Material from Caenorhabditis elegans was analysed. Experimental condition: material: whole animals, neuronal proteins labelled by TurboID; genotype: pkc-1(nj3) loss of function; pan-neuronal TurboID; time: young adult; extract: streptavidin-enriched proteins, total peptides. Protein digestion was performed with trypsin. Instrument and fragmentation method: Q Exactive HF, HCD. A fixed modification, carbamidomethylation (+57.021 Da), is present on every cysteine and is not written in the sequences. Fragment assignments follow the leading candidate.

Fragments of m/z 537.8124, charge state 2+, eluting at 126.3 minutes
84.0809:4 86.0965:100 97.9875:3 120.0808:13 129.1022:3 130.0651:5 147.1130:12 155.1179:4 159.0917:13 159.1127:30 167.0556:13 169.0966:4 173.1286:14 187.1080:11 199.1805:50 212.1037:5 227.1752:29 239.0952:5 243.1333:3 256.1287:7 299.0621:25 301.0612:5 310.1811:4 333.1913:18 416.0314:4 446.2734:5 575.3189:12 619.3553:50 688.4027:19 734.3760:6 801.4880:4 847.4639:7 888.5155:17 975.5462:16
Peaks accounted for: 147.1130 -> y1; 333.1913 -> y2; 446.2734 -> y3; 575.3189 -> y4; 688.4027 -> y5; 801.4880 -> y6; 888.5155 -> y7; 975.5462 -> y8; 187.1080 -> b2; 129.1022 -> y1-H2O; 169.0966 -> b2-H2O; 256.1287 -> b3-H2O; 159.1127 -> a2; 199.1805 -> int(IL-CO); 227.1752 -> int(IL); 243.1333 -> int(LE); 84.0809 -> immonium K-NH3; 86.0965 -> immonium L/I; 159.0917 -> immonium W
Assignment: VSSILELWK - near certain
Modified residues: none; Formula: C51H83N11O14; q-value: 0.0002; From protein: Probable coatomer subunit beta' (copb-2, Q20168); Location: 765-773; Precursor neutral mass: 1073.610 Da; Residues the ladder does not order: none